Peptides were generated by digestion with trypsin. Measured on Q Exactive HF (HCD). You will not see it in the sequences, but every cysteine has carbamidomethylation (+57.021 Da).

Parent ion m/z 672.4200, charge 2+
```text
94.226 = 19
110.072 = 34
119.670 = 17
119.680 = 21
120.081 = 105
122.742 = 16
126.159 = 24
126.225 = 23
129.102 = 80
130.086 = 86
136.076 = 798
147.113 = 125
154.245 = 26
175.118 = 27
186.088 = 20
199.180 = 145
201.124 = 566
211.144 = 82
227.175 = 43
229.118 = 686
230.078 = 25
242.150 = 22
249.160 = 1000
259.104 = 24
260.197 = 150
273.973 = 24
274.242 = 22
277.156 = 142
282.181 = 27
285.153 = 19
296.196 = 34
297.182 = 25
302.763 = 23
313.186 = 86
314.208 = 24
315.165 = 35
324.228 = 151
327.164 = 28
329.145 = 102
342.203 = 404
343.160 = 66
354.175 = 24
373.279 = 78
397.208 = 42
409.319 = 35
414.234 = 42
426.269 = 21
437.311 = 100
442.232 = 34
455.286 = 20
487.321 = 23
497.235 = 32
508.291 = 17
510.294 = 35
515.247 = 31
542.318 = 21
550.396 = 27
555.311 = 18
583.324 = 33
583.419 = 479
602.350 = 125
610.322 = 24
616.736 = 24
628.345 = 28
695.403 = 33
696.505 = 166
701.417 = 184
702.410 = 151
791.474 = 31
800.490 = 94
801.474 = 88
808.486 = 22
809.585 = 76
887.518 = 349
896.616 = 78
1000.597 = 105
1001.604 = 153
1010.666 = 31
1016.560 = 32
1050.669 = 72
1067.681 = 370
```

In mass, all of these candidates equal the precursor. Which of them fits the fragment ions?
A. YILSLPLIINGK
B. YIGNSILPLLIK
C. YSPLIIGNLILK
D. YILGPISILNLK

It's B: YIGNSILPLLIK. Matched b and y ions stand at 4 for A, 10 for B, 3 for C and 5 for D.

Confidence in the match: 0.99
Assigned peaks:
| m/z | ion |
|---|---|
| 147.113 | y1 |
| 260.197 | y2 |
| 373.279 | y3 |
| 583.419 | y5 |
| 696.505 | y6 |
| 809.585 | y7 |
| 896.616 | y8 |
| 1010.666 | y9 |
| 1067.681 | y10 |
| 277.156 | b2 |
| 129.102 | y1-H2O |
| 130.086 | y1-NH3 |
| 1050.669 | y10-NH3 |
| 249.160 | a2 |
| 199.180 | int(IL-CO) |
| 201.124 | int(SI) |
| 211.144 | int(LP) |
| 227.175 | int(IL) |
| 259.104 | int(GNS) |
| 296.196 | int(SIL-H2O) |
| 314.208 | int(SIL) |
| 315.165 | int(NSI) |
| 324.228 | int(ILP) |
| 437.311 | int(ILPL) |
| 136.076 | imm. Y |
Further peaks fit a co-eluting peptide: DLLISVVGGDIIK (2+), giving b2 229.118, b3 342.203, b4 455.286, b5 542.318, y6 602.350, y7 701.417, y8 800.490, y9 887.518